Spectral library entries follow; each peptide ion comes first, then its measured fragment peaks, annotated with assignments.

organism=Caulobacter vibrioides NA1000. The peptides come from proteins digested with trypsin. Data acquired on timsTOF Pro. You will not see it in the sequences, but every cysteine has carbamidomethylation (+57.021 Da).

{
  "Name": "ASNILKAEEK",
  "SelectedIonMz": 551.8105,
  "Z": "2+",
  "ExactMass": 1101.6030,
  "mz": [1102.613, 717.413, 604.328, 1031.574, 476.235, 944.540, 358.208, 830.500, 386.203, 315.166, 1084.599, 273.117, 588.320, 698.421, 699.399, 258.143, 387.185, 586.321, 926.514, 827.466, 899.520, 1041.536, 329.182, 442.267, 499.289, 405.197, 840.490, 276.154, 534.289, 341.173, 471.291, 426.241, 240.132, 605.349, 482.265, 507.290, 486.215, 572.304, 669.383, 513.270],
  "intensity": [100, 44, 33, 27, 23, 23, 21, 17, 11, 10, 10, 8, 7, 7, 6, 6, 6, 6, 5, 5, 5, 5, 5, 5, 5, 4, 4, 4, 3, 3, 3, 3, 3, 3, 3, 3, 2, 2, 2, 2],
  "annotation": ["parent", "y(6)", "y(5)", "y(9)", "y(4)", "y(8)", "a(4)", "y(7)", "b(4)", "int SNI", "", "b(3)", "", "b(7)", "y(6)-H2O", "y(2)-H2O", "y(3)-H2O", "y(5)-H2O", "y(8)-H2O", "b(8)", "", "", "int KAE", "int LKAE", "b(5)", "y(3)", "", "y(2)", "", "", "a(5)", "", "", "", "b(5)-NH3", "y(9)-H2O^2", "", "", "", ""]
}
Est. probability: 99%

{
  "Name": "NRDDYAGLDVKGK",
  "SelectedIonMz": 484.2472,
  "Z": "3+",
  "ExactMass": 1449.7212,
  "mz": [501.204, 664.265, 716.435, 792.323, 431.298, 546.319, 429.225, 716.413, 476.216, 735.314, 393.144, 764.327, 332.226, 327.132, 376.067, 536.274, 368.207, 315.072, 325.632, 522.310, 256.127, 338.639, 370.173, 290.163, 662.289, 787.488, 420.143, 809.252, 659.403, 1002.420, 369.153, 288.178, 746.317, 429.203, 444.166, 637.283, 382.206, 444.711, 286.139, 707.315],
  "intensity": [100, 58, 56, 47, 26, 26, 21, 18, 17, 15, 14, 14, 14, 13, 12, 11, 11, 10, 10, 10, 9, 9, 9, 9, 8, 8, 8, 8, 8, 8, 8, 7, 7, 7, 7, 7, 7, 7, 7, 6],
  "annotation": ["b(4)", "b(5)", "y(7)", "b(7)", "y(4)", "y(5)", "", "", "", "b(6)", "", "a(7)", "y(3)", "", "", "", "", "", "", "", "", "", "", "", "", "", "", "", "y(6)", "b(9)-H2O", "b(3)-NH3", "", "", "", "", "", "", "", "int GLD", ""]
}
Est. probability: 99%

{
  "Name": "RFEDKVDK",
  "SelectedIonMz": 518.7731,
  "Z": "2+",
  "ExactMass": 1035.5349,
  "mz": [1036.544, 890.440, 520.796, 548.248, 262.139, 1018.514, 1017.526, 747.417, 676.333, 775.417, 595.326, 744.263, 756.390, 565.265, 421.163, 361.214, 379.206, 388.217, 488.148, 680.265, 255.132, 390.674, 268.070, 476.182, 759.422, 245.112, 344.213, 431.624, 776.449, 469.180, 322.190, 490.203, 266.124, 501.253, 604.324, 512.283, 482.266, 754.333, 511.792, 765.443],
  "intensity": [100, 34, 33, 26, 23, 21, 20, 14, 12, 11, 10, 10, 9, 8, 7, 7, 7, 7, 7, 6, 6, 5, 5, 5, 5, 5, 5, 5, 5, 5, 5, 4, 4, 4, 4, 4, 4, 4, 4, 4],
  "annotation": ["parent", "b(7)", "", "b(4)", "y(2)", "", "", "a(6)", "b(5)", "b(6)", "", "", "", "", "", "y(3)", "b(6)-H2O^2", "", "", "", "", "", "", "", "", "y(2)-NH3", "", "", "", "", "", "", "", "", "y(5)", "", "", "", "", ""]
}
Est. probability: 99%